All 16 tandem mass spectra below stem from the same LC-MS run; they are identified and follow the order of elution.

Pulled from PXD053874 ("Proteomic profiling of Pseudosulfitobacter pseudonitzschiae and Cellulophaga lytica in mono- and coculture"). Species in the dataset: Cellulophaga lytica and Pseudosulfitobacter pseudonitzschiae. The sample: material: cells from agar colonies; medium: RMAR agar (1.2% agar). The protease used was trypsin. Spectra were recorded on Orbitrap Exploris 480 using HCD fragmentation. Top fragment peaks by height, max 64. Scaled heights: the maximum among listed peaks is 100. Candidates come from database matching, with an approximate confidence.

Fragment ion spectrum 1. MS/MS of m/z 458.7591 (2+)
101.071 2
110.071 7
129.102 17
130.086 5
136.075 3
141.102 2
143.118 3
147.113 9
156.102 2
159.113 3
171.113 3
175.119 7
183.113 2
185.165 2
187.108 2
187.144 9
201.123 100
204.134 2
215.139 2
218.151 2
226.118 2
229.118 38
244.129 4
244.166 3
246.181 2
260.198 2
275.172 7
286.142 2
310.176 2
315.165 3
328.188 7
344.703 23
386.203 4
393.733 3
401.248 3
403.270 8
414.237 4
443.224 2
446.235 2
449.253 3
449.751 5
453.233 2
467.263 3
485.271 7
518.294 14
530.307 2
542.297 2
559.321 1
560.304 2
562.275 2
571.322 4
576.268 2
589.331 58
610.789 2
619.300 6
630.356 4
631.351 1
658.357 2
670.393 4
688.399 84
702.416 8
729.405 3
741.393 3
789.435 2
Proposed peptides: {"DIVADKAGK": 0.99}
Mods: none
Molecular formula: C39H69N11O14
Taxon: Cellulophaga lytica
Assignments: y1-H2O+ (129.10) | y1-NH3+ (130.09) | int VA-CO (143.12) | y1+ (147.11) | int VA (171.11) | y2-NH3+ (187.11) | a2+ (201.12) | y2+ (204.13) | b2+ (229.12) | int DK (244.13) | y3+ (275.17) | int VAD (286.14) | b3-H2O+ (310.18) | int ADK (315.17) | b3+ (328.19) | y7++ (344.70) | int ADKA (386.20) | y8++ (401.25) | y4+ (403.27) | int VADK (414.24) | prec-H2O++ (449.75) | y5+ (518.29) | y6-H2O+ (571.32) | y6+ (589.33) | y7-H2O+ (670.39) | y7+ (688.40)

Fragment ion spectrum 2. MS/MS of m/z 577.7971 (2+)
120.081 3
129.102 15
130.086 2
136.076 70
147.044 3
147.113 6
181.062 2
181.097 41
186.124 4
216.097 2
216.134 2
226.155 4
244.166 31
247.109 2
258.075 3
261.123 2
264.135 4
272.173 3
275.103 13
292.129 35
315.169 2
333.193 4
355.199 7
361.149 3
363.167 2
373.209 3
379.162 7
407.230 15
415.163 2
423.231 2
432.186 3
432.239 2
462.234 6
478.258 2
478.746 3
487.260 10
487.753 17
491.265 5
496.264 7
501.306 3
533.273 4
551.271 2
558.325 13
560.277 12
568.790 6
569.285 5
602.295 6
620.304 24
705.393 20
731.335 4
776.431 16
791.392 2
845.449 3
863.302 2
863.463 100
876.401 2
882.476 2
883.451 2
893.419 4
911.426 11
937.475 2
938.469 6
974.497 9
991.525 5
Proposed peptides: {"YQSAFGKEPK": 0.99}
Mods: none
Molecular formula: C53H79N13O16
Taxon: Cellulophaga lytica
Assignments: imm(F) (120.08) | y1-H2O+ (129.10) | y1-NH3+ (130.09) | imm(Y) (136.08) | y1+ (147.11) | int GK (186.12) | int QS (216.10) | y2-H2O+ (226.16) | y2+ (244.17) | a2+ (264.14) | b2-NH3+ (275.10) | b2+ (292.13) | int GKE (315.17) | int FGK (333.19) | y3-H2O+ (355.20) | b3-H2O+ (361.15) | int SAFG (363.17) | y3+ (373.21) | b3+ (379.16) | y8-H2O++ (423.23) | b4-H2O+ (432.19) | y8++ (432.24) | int FGKE (462.23) | y9-H2O++ (487.26) | y9-NH3++ (487.75) | y9++ (496.26) | y4+ (501.31) | y5+ (558.33) | prec-H2O++ (568.79) | prec-NH3++ (569.29) | y6+ (705.39) | y7+ (776.43) | y8-H2O+ (845.45) | y8+ (863.46) | b8-H2O+ (893.42) | b8+ (911.43) | y9-NH3+ (974.50) | y9+ (991.53)

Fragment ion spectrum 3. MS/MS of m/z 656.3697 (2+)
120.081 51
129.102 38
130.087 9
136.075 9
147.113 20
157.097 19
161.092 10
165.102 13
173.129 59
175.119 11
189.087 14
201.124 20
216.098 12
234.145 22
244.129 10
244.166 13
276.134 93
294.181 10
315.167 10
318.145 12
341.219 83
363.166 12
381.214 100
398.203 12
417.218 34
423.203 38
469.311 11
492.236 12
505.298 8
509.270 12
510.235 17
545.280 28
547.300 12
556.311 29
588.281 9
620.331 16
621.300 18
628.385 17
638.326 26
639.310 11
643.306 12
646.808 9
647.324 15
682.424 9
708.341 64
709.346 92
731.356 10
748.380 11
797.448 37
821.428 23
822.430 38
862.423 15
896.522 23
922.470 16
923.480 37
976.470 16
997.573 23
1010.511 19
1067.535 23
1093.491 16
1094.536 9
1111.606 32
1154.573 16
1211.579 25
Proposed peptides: {"SINTVDNVKPPK": 0.99}
Mods: none
Molecular formula: C57H98N16O19
Taxon: Cellulophaga lytica
Assignments: y1-H2O+ (129.10) | y1-NH3+ (130.09) | y1+ (147.11) | a2+ (173.13) | b2+ (201.12) | y2+ (244.17) | b3+ (315.17) | y3+ (341.22) | b4-H2O+ (398.20) | y4+ (469.31) | y10-H2O++ (547.30) | y10++ (556.31) | y6+ (682.42) | y7+ (797.45) | y8+ (896.52) | y9+ (997.57) | y10+ (1111.61)
Another precursor seems to contribute: VGSGSTIYQGANR/2 at m/z 655.33, with b2+ (157.10) | y1+ (175.12) | b3+ (244.13) | y4+ (417.22) | y5+ (545.28) | y6+ (708.34) | y7+ (821.43) | y8+ (922.47)

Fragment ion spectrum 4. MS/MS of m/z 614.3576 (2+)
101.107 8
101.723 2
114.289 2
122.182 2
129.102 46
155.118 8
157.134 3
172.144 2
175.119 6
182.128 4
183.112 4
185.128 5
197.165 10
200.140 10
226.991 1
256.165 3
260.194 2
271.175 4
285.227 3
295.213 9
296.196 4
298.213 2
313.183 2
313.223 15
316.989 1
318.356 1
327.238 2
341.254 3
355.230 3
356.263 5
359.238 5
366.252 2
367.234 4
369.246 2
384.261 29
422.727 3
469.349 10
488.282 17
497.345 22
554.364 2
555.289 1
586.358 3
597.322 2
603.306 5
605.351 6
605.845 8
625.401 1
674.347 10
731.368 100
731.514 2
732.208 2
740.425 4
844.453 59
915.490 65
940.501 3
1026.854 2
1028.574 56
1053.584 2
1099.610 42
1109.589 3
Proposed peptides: {"KALAIGADEAIR": 0.99}
Mods: none
Molecular formula: C53H94N16O17
Taxon: Cellulophaga lytica
Assignments: a1+ (101.11) | int AL-CO (157.13) | a2+ (172.14) | y1+ (175.12) | b2-H2O+ (182.13) | b2-NH3+ (183.11) | int AL (185.13) | b2+ (200.14) | int ALA (256.17) | y2-NH3+ (271.18) | a3+ (285.23) | b3-H2O+ (295.21) | b3-NH3+ (296.20) | int LAI (298.21) | b3+ (313.22) | a4+ (356.26) | y3+ (359.24) | b4-H2O+ (366.25) | b4-NH3+ (367.23) | b4+ (384.26) | y8++ (422.73) | a5+ (469.35) | y4+ (488.28) | b5+ (497.35) | b6+ (554.36) | y5+ (603.31) | prec-H2O++ (605.35) | prec-NH3++ (605.85) | b7+ (625.40) | y6+ (674.35) | y7+ (731.37) | b8+ (740.43) | y8+ (844.45) | y9+ (915.49) | b10+ (940.50) | y10+ (1028.57) | b11+ (1053.58) | y11+ (1099.61)

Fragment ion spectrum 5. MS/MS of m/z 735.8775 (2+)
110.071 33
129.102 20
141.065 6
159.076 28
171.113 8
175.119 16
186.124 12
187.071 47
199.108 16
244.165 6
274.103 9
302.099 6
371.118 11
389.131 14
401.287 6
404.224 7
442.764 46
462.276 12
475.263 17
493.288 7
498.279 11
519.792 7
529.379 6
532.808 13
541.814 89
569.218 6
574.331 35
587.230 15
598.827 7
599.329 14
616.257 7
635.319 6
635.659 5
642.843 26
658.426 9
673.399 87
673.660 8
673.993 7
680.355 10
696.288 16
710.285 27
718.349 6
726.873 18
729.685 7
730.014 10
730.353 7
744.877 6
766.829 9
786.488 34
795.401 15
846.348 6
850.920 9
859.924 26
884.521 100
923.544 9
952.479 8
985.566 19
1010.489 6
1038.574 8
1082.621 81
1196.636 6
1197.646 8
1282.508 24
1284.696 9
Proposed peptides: {"GESDPTPEEKLLR": 0.99}
Mods: none
Molecular formula: C62H103N17O24
Taxon: Cellulophaga lytica
Assignments: a2+ (159.08) | int PT-CO (171.11) | y1+ (175.12) | b2+ (187.07) | int PT (199.11) | b3+ (274.10) | b4-H2O+ (371.12) | b4+ (389.13) | y3+ (401.29) | y7++ (442.76) | y8++ (493.29) | y4+ (529.38) | y9-H2O++ (532.81) | y9++ (541.81) | b6-H2O+ (569.22) | b6+ (587.23) | y10++ (599.33) | y11++ (642.84) | y5+ (658.43) | prec-H2O++ (726.87) | y7+ (884.52) | y8+ (985.57) | y9+ (1082.62) | y10+ (1197.65)
Another precursor seems to contribute: DADGKETEYSADHIVVATGAR/3 at m/z 735.69, with b3+ (302.10) | y4+ (404.22) | y5+ (475.26) | y6+ (574.33) | b6+ (616.26) | y7+ (673.40) | y8+ (786.49) | b8+ (846.35) | y9+ (923.54) | y10+ (1038.57) | y12+ (1196.64) | b12+ (1282.51)

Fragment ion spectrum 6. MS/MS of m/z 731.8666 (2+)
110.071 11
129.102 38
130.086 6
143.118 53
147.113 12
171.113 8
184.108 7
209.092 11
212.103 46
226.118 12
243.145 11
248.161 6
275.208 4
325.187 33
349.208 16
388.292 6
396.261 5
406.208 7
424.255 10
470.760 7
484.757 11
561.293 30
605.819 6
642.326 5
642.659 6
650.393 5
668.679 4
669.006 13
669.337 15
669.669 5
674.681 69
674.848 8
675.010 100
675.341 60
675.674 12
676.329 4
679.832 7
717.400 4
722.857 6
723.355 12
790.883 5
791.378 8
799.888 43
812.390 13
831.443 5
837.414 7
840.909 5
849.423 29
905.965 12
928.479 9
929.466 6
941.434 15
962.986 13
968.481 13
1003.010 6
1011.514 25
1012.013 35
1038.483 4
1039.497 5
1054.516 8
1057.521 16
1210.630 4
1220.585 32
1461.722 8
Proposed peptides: {"NKYEYDFDLKK": 0.90}
Mods: none
Molecular formula: C68H99N15O21
Taxon: Cellulophaga lytica
Assignments: y1-H2O+ (129.10) | y1-NH3+ (130.09) | y1+ (147.11) | b2-NH3+ (226.12) | b2+ (243.15) | y2+ (275.21) | y3+ (388.29) | b3+ (406.21) | y5+ (650.39) | y10++ (674.85) | prec-H2O++ (722.86) | prec-NH3++ (723.36) | y7+ (928.48) | y8+ (1057.52) | y9+ (1220.59)
Another precursor seems to contribute: GIPNIVHGVNHLEHNPDTTK/3 at m/z 731.38, with b2+ (171.11) | y2+ (248.16) | y3+ (349.21) | y7+ (812.39) | y8+ (941.43) | y9+ (1054.52)

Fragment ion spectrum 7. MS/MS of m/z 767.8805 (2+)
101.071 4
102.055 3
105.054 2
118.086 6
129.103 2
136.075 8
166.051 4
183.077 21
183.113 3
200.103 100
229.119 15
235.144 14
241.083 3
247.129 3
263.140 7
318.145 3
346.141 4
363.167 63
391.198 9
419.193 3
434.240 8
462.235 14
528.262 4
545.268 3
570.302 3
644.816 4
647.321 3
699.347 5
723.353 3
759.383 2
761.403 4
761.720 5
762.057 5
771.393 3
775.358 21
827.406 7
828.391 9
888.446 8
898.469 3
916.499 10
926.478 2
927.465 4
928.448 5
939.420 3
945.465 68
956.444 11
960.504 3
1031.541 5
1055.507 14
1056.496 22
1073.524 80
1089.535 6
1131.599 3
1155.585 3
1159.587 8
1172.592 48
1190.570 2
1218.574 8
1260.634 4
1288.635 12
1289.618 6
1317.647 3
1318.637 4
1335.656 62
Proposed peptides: {"AQYVQGLRDQEEV": 0.99}
Mods: none
Molecular formula: C65H103N19O24
Taxon: Cellulophaga lytica
Assignments: imm(Q) (101.07) | imm(E) (102.06) | y1+ (118.09) | imm(Y) (136.08) | b2-NH3+ (183.08) | b2+ (200.10) | y2-H2O+ (229.12) | int YV-CO (235.14) | y2+ (247.13) | int YV (263.14) | b3-NH3+ (346.14) | b3+ (363.17) | int QYV (391.20) | a4+ (434.24) | b4+ (462.24) | y9-H2O++ (528.26) | b11++ (644.82) | b6+ (647.32) | y12-H2O++ (723.35) | y6+ (775.36) | y7+ (888.45) | b8+ (916.50) | y8+ (945.47) | y9-H2O+ (1055.51) | y9-NH3+ (1056.50) | y9+ (1073.52) | a10+ (1131.60) | b10+ (1159.59) | y10+ (1172.59) | a11+ (1260.63) | b11+ (1288.64) | y11-H2O+ (1317.65) | y11-NH3+ (1318.64) | y11+ (1335.66)

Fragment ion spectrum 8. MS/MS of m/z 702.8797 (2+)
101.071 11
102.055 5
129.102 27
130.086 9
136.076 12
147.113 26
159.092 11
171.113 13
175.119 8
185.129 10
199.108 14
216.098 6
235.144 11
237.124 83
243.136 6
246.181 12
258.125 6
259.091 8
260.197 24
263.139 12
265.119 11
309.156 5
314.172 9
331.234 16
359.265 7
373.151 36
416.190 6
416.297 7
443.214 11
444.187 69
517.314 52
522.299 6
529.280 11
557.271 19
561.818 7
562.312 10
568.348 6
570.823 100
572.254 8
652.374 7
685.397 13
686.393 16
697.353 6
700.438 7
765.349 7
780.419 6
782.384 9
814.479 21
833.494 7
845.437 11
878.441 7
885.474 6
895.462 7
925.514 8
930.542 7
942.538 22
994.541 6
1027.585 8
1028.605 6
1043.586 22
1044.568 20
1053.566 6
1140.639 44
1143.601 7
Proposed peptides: {"TYPTQNNNLLVK": 0.99}
Mods: none
Molecular formula: C62H101N17O20
Taxon: Cellulophaga lytica
Assignments: imm(Q) (101.07) | y1-H2O+ (129.10) | y1-NH3+ (130.09) | imm(Y) (136.08) | y1+ (147.11) | int PT-CO (171.11) | int PT (199.11) | a2+ (237.12) | y2+ (246.18) | b2+ (265.12) | y3+ (359.27) | y9++ (522.30) | y10-H2O++ (561.82) | y10-NH3++ (562.31) | y10++ (570.82) | y6+ (700.44) | y7+ (814.48) | y8-NH3+ (925.51) | y8+ (942.54) | y9+ (1043.59) | y10+ (1140.64)

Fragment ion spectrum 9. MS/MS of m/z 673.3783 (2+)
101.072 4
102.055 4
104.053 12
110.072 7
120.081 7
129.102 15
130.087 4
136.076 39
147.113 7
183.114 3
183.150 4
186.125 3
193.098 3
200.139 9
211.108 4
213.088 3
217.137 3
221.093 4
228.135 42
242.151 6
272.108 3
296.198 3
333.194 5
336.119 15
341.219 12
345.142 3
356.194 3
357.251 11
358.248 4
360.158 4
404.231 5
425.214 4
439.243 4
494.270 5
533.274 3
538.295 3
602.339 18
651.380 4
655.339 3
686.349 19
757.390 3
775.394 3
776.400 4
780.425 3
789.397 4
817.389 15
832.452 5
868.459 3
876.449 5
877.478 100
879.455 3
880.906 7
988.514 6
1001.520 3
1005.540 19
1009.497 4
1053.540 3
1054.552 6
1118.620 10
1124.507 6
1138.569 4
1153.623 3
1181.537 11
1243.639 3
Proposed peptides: {"LNIQPELLYSR": 0.99}
Mods: none
Molecular formula: C61H100N16O18
Taxon: Cellulophaga lytica
Assignments: imm(Q) (101.07) | imm(E) (102.06) | imm(Y) (136.08) | a2+ (200.14) | b2-NH3+ (211.11) | b2+ (228.14) | int IQ (242.15) | b3+ (341.22) | int NIQ (356.19) | y3+ (425.21) | y7++ (439.24) | y8-H2O++ (494.27) | y4+ (538.30) | y5+ (651.38) | y6+ (780.43) | y7+ (877.48) | y8-NH3+ (988.51) | y8+ (1005.54) | y9+ (1118.62) | b10-H2O+ (1153.62)
Another precursor seems to contribute: YGDMTELEAWK/2 at m/z 671.81, with y1+ (147.11) | b2+ (221.09) | y2+ (333.19) | b3+ (336.12) | y3+ (404.23) | y4+ (533.27) | y6+ (775.39) | y7+ (876.45)

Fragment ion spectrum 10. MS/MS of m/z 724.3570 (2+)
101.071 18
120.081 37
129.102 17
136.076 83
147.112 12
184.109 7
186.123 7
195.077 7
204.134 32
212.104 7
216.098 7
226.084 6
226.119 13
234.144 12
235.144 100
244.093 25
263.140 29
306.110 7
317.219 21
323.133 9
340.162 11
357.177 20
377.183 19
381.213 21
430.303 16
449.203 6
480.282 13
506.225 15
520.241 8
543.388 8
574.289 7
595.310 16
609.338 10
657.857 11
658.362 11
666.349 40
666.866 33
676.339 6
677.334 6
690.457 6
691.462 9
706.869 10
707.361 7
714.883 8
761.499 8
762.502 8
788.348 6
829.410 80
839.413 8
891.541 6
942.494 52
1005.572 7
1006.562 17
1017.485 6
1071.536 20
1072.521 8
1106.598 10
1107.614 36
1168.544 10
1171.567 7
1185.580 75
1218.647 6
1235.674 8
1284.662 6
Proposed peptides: {"YVNELYADVFSK": 0.90}
Mods: none
Molecular formula: C68H98N14O21
Taxon: Cellulophaga lytica
Assignments: imm(F) (120.08) | y1-H2O+ (129.10) | imm(Y) (136.08) | y1+ (147.11) | int NE-CO (216.10) | int NE-H2O (226.08) | y2+ (234.14) | a2+ (235.14) | int NE (244.09) | b2+ (263.14) | int NEL (357.18) | b3+ (377.18) | y3+ (381.21) | int YADV (449.20) | y4+ (480.28) | b4+ (506.23) | int NELY (520.24) | y5+ (595.31) | y6+ (666.35) | y7+ (829.41) | y8+ (942.49) | y9+ (1071.54) | y10-NH3+ (1168.54) | y10+ (1185.58)
Another precursor seems to contribute: NPQTDEAFLLLGK/2 at m/z 723.39, with y2+ (204.13) | b2+ (212.10) | y3+ (317.22) | b3+ (340.16) | y4+ (430.30) | y5+ (543.39) | y6+ (690.46)

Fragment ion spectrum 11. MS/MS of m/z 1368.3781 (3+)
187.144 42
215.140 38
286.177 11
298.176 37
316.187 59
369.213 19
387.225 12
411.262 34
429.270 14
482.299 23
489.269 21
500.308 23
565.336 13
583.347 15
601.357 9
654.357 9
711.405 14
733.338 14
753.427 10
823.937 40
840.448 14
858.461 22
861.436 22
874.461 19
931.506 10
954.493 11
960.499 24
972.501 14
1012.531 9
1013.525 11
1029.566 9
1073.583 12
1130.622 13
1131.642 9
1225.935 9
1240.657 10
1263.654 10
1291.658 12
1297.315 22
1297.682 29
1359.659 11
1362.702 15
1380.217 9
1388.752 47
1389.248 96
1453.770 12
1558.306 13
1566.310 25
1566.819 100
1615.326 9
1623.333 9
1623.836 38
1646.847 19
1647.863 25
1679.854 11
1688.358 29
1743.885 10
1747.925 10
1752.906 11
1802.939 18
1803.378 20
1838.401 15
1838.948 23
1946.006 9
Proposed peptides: {"TITIATQENPEEPSLNNKVYLTPFESLIVKEDNVEK": 0.90}
Mods: none
Molecular formula: C182H292N44O63
Taxon: Cellulophaga lytica
Assignments: a2+ (187.14) | b2+ (215.14) | int TIA (286.18) | b3-H2O+ (298.18) | b3+ (316.19) | int TIAT (387.23) | b4-H2O+ (411.26) | b4+ (429.27) | b5-H2O+ (482.30) | y4+ (489.27) | b5+ (500.31) | b6-H2O+ (583.35) | b6+ (601.36) | int PSLNNK (654.36) | b7-H2O+ (711.41) | y6+ (733.34) | y14++ (823.94) | b8-H2O+ (840.45) | b8+ (858.46) | y7+ (861.44) | y15++ (874.46) | b9-H2O+ (954.49) | y8+ (960.50) | b9+ (972.50) | y17++ (1012.53) | y9+ (1073.58) | prec-NH3+++ (1362.70) | y24-NH3++ (1380.22) | y24++ (1388.75) | y24++ M+1 (1389.25) | y27++ (1566.31) | y28++ (1623.33) | y14+ (1646.85) | y14+ M+1 (1647.86) | y15+ (1747.93)

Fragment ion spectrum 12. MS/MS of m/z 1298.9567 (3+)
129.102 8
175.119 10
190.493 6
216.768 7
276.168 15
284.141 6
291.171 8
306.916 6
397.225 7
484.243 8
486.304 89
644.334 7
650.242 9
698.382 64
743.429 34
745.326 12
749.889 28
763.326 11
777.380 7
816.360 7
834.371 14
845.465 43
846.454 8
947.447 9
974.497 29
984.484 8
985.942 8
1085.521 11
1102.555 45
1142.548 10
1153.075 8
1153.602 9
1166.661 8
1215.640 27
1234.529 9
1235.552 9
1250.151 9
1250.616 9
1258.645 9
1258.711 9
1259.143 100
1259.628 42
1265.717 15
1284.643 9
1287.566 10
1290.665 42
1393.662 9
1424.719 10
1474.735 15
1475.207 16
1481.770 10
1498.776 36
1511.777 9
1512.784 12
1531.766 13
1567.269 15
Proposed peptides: {"ASSSGMELALYSKVGMGDGQQANNPWLQEFPDPITR": 0.90}
Mods: none
Molecular formula: C169H260N46O56S2
Taxon: Cellulophaga lytica
Assignments: y1+ (175.12) | y2+ (276.17) | int PW (284.14) | int PWL (397.23) | y4+ (486.30) | b7+ (650.24) | y6+ (698.38) | b8-H2O+ (745.33) | y12++ (749.89) | b8+ (763.33) | b9-H2O+ (816.36) | b9+ (834.37) | y7+ (845.47) | b10+ (947.45) | y8+ (974.50) | y9-NH3+ (1085.52) | y9+ (1102.56) | y10+ (1215.64) | b14+ (1424.72) | y12-NH3+ (1481.77) | y12+ (1498.78)

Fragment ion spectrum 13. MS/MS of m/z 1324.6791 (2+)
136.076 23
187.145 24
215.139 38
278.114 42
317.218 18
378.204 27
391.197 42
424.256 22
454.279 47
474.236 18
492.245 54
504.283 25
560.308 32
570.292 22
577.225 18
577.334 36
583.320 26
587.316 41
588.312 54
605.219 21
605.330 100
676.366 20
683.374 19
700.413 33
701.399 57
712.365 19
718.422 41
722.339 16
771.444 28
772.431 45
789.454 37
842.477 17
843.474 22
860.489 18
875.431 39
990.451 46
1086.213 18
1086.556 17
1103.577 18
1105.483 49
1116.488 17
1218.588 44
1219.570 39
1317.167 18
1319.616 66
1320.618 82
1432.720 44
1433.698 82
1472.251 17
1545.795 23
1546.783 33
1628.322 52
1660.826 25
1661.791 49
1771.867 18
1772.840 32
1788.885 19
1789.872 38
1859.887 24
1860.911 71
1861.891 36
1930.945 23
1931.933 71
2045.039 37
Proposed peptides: {"TLYNLLAAQDILTLDDYEEHLGK": 0.99}
Mods: none
Molecular formula: C119H186N28O40
Taxon: Cellulophaga lytica
Assignments: imm(Y) (136.08) | a2+ (187.15) | b2+ (215.14) | int YN (278.11) | y3+ (317.22) | b3+ (378.20) | int LYN (391.20) | y4+ (454.28) | b4-H2O+ (474.24) | b4+ (492.25) | int LYNL (504.28) | a5+ (577.33) | y5+ (583.32) | b5-H2O+ (587.32) | b5-NH3+ (588.31) | b5+ (605.33) | b6-H2O+ (700.41) | b6-NH3+ (701.40) | y6+ (712.37) | b6+ (718.42) | b7-H2O+ (771.44) | b7-NH3+ (772.43) | b7+ (789.45) | b8-H2O+ (842.48) | b8-NH3+ (843.47) | b8+ (860.49) | y7+ (875.43) | y8+ (990.45) | b10-NH3+ (1086.56) | b10+ (1103.58) | y9+ (1105.48) | y10+ (1218.59) | y11+ (1319.62) | y11+ M+1 (1320.62) | y12+ (1432.72) | y13+ (1545.80) | y14+ (1660.83) | y15-NH3+ (1771.87) | y15+ (1788.89) | y16+ (1859.89) | y17+ (1930.95)

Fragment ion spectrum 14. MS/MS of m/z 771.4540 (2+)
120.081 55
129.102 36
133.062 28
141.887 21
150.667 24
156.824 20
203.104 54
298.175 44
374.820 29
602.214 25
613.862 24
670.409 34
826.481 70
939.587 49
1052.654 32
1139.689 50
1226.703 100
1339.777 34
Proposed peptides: {"TTISSLLYQLFKK": 0.90}
Mods: none
Molecular formula: C73H120N16O20
Taxon: Cellulophaga lytica
Assignments: imm(F) (120.08) | y1-H2O+ (129.10) | b2+ (203.10) | b3-H2O+ (298.18) | y10++ (613.86) | y11++ (670.41) | y6+ (826.48) | y8+ (1052.65) | y9+ (1139.69) | y10+ (1226.70) | y11+ (1339.78)

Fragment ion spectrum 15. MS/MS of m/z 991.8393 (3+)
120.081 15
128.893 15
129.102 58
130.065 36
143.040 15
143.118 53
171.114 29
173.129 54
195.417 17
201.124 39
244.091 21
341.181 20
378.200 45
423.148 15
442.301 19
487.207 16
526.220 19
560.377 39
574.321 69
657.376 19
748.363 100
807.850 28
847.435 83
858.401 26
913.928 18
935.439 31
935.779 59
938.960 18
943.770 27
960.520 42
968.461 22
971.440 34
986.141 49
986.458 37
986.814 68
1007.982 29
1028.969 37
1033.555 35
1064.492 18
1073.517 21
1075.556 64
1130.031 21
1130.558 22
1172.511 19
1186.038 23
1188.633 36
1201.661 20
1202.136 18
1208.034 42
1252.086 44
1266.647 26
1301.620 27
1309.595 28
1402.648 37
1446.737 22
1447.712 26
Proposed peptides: {"SLENEDLADVKSLIEELDIVC[+71.0371]PVSGSK": 0.90}
Taxon: Cellulophaga lytica
Assignments: y1-H2O+ (129.10) | a2+ (173.13) | b2+ (201.12) | int PVSG (341.18) | y4+ (378.20) | int KSLI (442.30) | int EELD (487.21) | y6+ (574.32) | y7+ (748.36) | y8+ (847.44) | y9+ (960.52) | y10+ (1075.56) | y11+ (1188.63) | b12+ (1301.62) | y13+ (1446.74)

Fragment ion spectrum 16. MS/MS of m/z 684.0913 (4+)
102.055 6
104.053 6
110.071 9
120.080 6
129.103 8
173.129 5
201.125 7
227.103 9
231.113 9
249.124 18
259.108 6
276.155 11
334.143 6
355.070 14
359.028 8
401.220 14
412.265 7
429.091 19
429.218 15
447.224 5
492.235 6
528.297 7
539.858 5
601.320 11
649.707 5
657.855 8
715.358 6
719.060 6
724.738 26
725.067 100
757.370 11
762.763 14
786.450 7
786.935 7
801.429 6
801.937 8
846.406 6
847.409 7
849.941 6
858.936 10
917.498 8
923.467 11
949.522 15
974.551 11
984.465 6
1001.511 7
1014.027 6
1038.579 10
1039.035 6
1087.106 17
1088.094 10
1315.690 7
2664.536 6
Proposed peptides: {"IDSIVNDMEDSSISLIDM[+15.9949]LVDHKK": 0.90}
Mods: oxidation on M18
Molecular formula: C115H193N29O43S2
Taxon: Cellulophaga lytica
Assignments: imm(E) (102.06) | imm(M) (104.05) | imm(H) (110.07) | y1-H2O+ (129.10) | a2+ (201.13) | y3+ (412.27) | b5+ (528.30) | y11++ (657.86) | b7+ (757.37) | y14++ (801.43) | y14++ M+1 (801.94) | y15-H2O++ (849.94) | y15++ (858.94) | y16++ (923.47) | y8+ (1001.51)